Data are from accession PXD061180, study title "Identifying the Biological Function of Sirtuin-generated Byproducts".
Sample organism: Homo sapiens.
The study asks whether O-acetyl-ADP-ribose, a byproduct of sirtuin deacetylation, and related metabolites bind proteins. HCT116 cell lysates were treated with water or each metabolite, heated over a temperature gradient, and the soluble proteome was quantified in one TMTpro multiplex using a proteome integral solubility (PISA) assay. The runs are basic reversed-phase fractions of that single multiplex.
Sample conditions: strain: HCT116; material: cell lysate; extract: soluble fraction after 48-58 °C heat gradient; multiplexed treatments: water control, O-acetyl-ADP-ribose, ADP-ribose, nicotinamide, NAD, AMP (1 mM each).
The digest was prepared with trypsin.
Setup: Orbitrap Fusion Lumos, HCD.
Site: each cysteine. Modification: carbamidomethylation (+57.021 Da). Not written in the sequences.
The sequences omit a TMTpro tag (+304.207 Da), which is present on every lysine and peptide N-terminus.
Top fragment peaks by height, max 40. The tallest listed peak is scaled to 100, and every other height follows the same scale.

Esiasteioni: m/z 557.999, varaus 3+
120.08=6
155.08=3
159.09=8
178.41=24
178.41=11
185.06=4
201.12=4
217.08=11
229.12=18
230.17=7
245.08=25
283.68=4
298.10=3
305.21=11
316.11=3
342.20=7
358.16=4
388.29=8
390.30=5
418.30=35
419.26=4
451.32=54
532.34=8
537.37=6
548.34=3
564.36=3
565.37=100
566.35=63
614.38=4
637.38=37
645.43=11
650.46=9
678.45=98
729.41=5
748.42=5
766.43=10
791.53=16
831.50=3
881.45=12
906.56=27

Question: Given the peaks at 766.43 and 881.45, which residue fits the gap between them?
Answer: The difference is 115.02, which corresponds to aspartate (D), residue mass 115.03.

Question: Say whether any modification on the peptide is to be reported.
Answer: No, none to report.

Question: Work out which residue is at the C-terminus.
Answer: K = lysine.

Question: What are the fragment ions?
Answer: 451.32 is y1+ | 566.35 is y2+ | 283.68 is y2++ | 637.38 is y3+ | 766.43 is y4+ | 881.45 is y5+ | 418.30 is b1+ | 565.37 is b2+ | 678.45 is b3+ | 791.53 is b4+ | 906.56 is b5+ | 548.34 is y2-H2O+ | 748.42 is y4-H2O+ | 390.30 is a1+ | 537.37 is a2+ | 650.46 is a3+ | 201.12 is int LD-CO | 217.08 is int DE-CO | 229.12 is int LD | 245.08 is int DE | 298.10 is int DEA-H2O | 316.11 is int DEA | 342.20 is int ILD | 358.16 is int LDE | 120.08 is immonium F | 305.21 is tag ion

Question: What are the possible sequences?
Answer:
1. LFILDEADK (prob. 99%)